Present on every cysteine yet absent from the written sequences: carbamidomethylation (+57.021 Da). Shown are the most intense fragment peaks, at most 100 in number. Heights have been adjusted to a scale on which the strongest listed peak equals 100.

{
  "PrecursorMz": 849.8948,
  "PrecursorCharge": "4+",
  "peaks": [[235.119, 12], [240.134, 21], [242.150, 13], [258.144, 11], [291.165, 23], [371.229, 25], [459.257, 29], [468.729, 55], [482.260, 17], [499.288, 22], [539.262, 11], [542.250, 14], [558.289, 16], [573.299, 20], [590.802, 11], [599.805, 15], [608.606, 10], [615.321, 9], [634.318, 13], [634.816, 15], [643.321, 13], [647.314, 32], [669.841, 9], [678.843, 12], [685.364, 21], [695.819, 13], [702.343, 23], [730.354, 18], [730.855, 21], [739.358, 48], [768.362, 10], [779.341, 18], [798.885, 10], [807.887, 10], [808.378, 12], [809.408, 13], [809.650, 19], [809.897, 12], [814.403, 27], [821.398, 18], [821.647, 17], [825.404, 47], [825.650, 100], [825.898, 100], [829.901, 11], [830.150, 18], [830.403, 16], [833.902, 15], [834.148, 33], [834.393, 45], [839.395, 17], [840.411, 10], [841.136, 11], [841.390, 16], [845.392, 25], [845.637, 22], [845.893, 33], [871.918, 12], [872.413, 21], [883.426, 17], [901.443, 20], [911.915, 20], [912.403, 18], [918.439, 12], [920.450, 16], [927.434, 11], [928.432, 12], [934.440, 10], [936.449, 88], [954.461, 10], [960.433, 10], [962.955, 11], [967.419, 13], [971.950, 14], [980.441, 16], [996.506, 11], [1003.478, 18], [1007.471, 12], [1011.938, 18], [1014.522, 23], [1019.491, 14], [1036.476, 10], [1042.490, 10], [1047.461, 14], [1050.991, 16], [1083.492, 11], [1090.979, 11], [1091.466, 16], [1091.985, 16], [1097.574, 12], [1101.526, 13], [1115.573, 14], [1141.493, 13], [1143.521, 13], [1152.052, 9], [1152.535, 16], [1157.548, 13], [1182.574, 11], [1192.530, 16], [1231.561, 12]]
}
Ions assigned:
- 235.119: int(HP)
- 240.134: b2-H2O+
- 242.150: int(IQ)
- 258.144: b2+
- 291.165: y3+
- 371.229: b3+
- 459.257: y5+
- 468.729: y9++
- 482.260: b4-NH3+
- 499.288: b4+
- 542.250: y10++
- 558.289: b9++
- 573.299: y6+
- 599.805: b10-H3PO4++
- 615.321: y12-CH4SO++
- 643.321: b11-H3PO4++
- 647.314: y12++
- 678.843: b12-H3PO4++
- 685.364: b5+
- 702.343: y7+
- 730.354: y14-H2O++
- 730.855: y14-NH3++
- 739.358: y14++
- 798.885: y15-H2O++
- 807.887: y15++
- 808.378: y15++ isotope
- 814.403: b6+
- 821.398: y8-H2O+
- 825.404: precursor-H3PO4++++
- 825.650: precursor-H3PO4++++ isotope
- 825.898: precursor-H3PO4++++ 2nd isotope
- 833.902: precursor-CH4SO++++
- 834.148: precursor-CH4SO++++ isotope
- 834.393: y16-H2O++
- 839.395: y8+
- 840.411: y8+ isotope
- 845.392: precursor-H2O++++
- 845.637: precursor-NH3++++
- 845.893: precursor-NH3++++ isotope
- 871.918: y17++
- 872.413: y17++ isotope
- 883.426: b7-H2O+
- 901.443: b7+
- 918.439: y9-H2O+
- 927.434: y18-H2O++
- 936.449: y9+
- 960.433: b17++
- 962.955: y19-H2O++
- 971.950: y19++
- 996.506: b8-H2O+
- 1003.478: b19-H3PO4++
- 1007.471: y20++
- 1014.522: b8+
- 1019.491: y10-CH4SO+
- 1042.490: y21-NH3++
- 1050.991: y21++
- 1083.492: y10+
- 1091.985: b20-H2O++
- 1097.574: b9-H2O+
- 1115.573: b9+
- 1141.493: y22++
- 1157.548: b21++
Candidate: KEIQWESLTT[Phospho]SAAEGAHPSPLM[Oxidation]PHENPASGK
Match probability: 50%
Other contenders: KEIQWESLTTS[Phospho]AAEGAHPSPLM[Oxidation]PHENPASGK 25%; KEIQWESLTTSAAEGAHPS[Phospho]PLM[Oxidation]PHENPASGK 15%; KEIQWESLT[Phospho]TSAAEGAHPSPLM[Oxidation]PHENPASGK 5%
Protein: G-protein coupled receptor 143 (GPR143, P51810)

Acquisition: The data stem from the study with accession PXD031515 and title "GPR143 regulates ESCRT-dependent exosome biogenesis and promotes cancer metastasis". The sample is from Homo sapiens. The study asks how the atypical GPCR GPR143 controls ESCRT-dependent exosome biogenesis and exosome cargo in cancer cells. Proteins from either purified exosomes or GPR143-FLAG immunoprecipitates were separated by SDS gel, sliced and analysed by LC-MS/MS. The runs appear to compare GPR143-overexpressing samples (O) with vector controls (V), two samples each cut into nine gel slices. Mass spectrometer: Q Exactive.